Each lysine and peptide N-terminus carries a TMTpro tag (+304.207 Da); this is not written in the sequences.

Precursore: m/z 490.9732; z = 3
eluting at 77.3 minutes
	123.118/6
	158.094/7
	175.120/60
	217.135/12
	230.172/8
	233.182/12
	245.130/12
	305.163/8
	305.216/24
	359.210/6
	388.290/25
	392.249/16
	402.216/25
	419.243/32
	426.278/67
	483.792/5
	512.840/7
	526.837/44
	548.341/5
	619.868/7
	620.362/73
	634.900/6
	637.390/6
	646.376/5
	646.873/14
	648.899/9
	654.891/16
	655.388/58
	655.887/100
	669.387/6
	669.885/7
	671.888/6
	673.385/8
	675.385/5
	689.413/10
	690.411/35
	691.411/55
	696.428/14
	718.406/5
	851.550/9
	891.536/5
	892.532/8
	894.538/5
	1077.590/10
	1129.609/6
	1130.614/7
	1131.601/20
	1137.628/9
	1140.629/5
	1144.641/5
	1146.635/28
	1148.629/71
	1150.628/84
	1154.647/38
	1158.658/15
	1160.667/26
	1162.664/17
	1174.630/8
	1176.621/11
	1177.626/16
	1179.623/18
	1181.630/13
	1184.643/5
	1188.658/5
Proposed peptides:
1. SIDKPFR | confident, 99%
PTMs: only the fixed ones
Monoisotopic mass: 1469.8851 Da
Error: +8.6 ppm
Explained intensity: 30%
Organism: Mus musculus
What each peak is: 158.094 is y(1)-NH3; 175.120 is y(1); 305.163 is y(2)-NH3; 305.216 is intact tag; 392.249 is b(1); 402.216 is y(3)-NH3; 419.243 is y(3); 426.278 is y(4)(2+); 483.792 is y(5)(2+); 526.837 is b(4)(2+); 620.362 is b(3); 648.899 is b(6)(2+); 851.550 is y(4)

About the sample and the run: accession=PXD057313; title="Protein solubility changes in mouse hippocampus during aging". The sample was obtained from Mus musculus. The peptides come from proteins digested with trypsin. Precursors were fragmented using HCD; instrument: Orbitrap Exploris 480.